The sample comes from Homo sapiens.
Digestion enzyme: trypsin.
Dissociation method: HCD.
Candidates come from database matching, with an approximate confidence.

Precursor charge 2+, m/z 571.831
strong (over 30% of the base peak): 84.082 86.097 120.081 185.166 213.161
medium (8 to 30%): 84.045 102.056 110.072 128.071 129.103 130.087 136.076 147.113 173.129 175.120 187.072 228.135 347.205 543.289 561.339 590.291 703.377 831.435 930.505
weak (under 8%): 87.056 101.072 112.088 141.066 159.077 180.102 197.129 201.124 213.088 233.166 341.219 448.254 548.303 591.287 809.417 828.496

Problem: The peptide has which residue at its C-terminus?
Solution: Arginine, written R.

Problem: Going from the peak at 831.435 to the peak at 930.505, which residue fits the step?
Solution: Gap: 99.070 | Match: valine (V) | Residue mass: 99.068

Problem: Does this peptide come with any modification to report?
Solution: No.

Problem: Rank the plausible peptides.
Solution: VLVGALGADATR
Probability: 99%

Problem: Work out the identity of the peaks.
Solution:
86.10 immonium L/I
112.09 immonium R-NH3
159.08 AD-CO internal
175.12 y1
185.17 a2
187.07 AD internal
213.16 b2
228.14 VGA internal
341.22 LVGA internal
347.21 y3
590.29 y6
703.38 y7
831.44 y9
930.51 y10